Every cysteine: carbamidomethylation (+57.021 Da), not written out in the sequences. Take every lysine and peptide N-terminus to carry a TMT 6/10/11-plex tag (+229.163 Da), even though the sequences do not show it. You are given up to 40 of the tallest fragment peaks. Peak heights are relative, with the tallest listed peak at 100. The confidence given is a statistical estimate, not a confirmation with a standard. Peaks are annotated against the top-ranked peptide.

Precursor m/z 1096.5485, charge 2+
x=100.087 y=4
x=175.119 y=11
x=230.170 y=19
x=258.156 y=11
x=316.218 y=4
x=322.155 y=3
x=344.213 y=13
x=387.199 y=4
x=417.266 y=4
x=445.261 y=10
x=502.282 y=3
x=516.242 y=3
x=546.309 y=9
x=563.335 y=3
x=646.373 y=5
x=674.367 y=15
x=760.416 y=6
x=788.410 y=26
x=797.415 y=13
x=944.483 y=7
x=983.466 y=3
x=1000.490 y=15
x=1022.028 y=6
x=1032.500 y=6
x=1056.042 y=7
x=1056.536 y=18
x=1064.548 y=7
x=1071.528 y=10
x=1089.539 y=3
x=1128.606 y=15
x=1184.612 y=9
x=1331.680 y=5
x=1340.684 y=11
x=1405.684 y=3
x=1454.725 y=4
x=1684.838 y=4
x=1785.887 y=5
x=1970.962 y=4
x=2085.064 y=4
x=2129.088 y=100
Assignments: y1+ at 175.119, tag ion at 230.170, y2-CH4SO+ at 258.156, a1+ at 316.218, y2+ at 322.155, b1+ at 344.213, y3-CH4SO+ at 387.199, a2+ at 417.266, b2+ at 445.261, y4-CH4SO+ at 516.242, b3+ at 546.309, a4+ at 646.373, b4+ at 674.367, a5+ at 760.416, b5+ at 788.410, y7-CH4SO+ at 797.415, y8-CH4SO+ at 944.483, b7-NH3+ at 983.466, b7+ at 1000.490, precursor-CH4SO++ at 1064.548, b8+ at 1071.528, y10-CH4SO+ at 1128.606, b9+ at 1184.612, b10+ at 1331.680, y12-CH4SO+ at 1340.684, y13-CH4SO+ at 1454.725
Best candidate: NTTQNPDAIFPAIEEM[Oxidation]R - almost certain, 99%
Elemental formula: C91[13C]4H151N24[15N]O32S | Calculated mass: 2191.0782 Da | Precursor mass error: +1.9 ppm | Matched intensity: 59% | Cleavages seen: 11 of 16 | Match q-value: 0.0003 | Neutral mass: 2191.082 Da

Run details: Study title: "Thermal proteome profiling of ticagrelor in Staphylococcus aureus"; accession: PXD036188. This one is from Staphylococcus aureus. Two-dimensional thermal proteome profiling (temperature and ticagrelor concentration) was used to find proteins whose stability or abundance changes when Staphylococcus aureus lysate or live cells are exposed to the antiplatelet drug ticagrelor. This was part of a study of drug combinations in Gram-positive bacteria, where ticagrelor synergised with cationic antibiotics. Cells or lysate treated with ticagrelor doses, heated across a temperature range; soluble protein collected, processed by modified SP3, trypsin-digested, TMT-labelled, analysed by shotgun LC-MS/MS on a Q Exactive Orbitrap. The protease used was trypsin. Measurements were performed with Q Exactive as the instrument.